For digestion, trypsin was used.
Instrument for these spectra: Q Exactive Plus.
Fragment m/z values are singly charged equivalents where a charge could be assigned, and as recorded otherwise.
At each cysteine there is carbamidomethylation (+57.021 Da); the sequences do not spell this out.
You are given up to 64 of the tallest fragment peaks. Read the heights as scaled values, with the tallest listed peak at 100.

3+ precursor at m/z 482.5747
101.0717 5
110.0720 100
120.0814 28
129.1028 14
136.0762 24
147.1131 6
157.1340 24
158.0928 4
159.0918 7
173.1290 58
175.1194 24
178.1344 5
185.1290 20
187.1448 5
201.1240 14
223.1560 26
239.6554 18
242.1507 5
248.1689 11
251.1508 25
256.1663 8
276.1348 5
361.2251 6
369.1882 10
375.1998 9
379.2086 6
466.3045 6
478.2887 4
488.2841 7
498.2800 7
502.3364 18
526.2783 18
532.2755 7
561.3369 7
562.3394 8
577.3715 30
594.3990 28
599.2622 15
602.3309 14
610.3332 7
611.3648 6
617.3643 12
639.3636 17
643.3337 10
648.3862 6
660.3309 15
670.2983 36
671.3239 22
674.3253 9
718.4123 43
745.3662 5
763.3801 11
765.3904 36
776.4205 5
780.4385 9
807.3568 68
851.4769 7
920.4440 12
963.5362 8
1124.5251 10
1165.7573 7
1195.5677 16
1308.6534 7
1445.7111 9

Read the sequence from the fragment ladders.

The uncharged mass of the precursor at m/z 482.5747 (3+) is 1444.702 Da.

y ladder as read from the C-terminus, with water plus a proton (19.018) as the base:
y1 175.1194: +156.1016 = R
y? 599.2622: +424.1428 = a gap that this step does not resolve
y? 670.2983: +71.0361 = A
y? 807.3568: +137.0585 = H
y? 920.4440: +113.0872 = L/I
y? 1124.5251: +204.0811 = possibly F + G
y? 1195.5677: +71.0426 = A
y? 1308.6534: +113.0857 = L/I
From the last y ion to the intact peptide (MH+): 137.06 = H

b series, read from the N-terminus, starting from a proton (1.007):
b2 251.1508: +250.1435 = possibly H + L/I
b? 379.2086: +128.0578 = possibly Q, or A + G
b? 526.2783: +147.0697 = F
b? 639.3636: +113.0853 = L/I
b? 776.4205: +137.0569 = H

Joining the ladders at b 379.2086 and y 1124.5251: 57.02 = G

The steps fix HLAGFLHA[424.1428]R, where a mass stands for residues that they leave open. I and L are not distinguished.

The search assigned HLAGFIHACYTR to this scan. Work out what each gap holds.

424.1428: C(cam)YT, 424.142 by calculation
Whole peptide: calculated 1444.703 Da, measured 1444.702.

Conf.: 0.99
Assigned peaks: {"immonium H": 110.07, "y_6": 807.36, "y_5": 670.30, "immonium F": 120.08, "a_2": 223.16, "b_2": 251.15, "internal LA-CO": 157.13, "y_1": 175.12, "immonium Y": 136.08, "internal LA": 185.13, "b_5": 526.28, "b_6": 639.36, "y_10": 1195.57, "y_4": 599.26, "y_7": 920.44, "y_9": 1124.53, "prec": 1445.71, "y_11": 1308.65, "a_5": 498.28, "a_6": 611.36, "b_4": 379.21, "internal AGF": 276.13, "internal LAG": 242.15, "b_7": 776.42, "y_1-NH3": 158.09}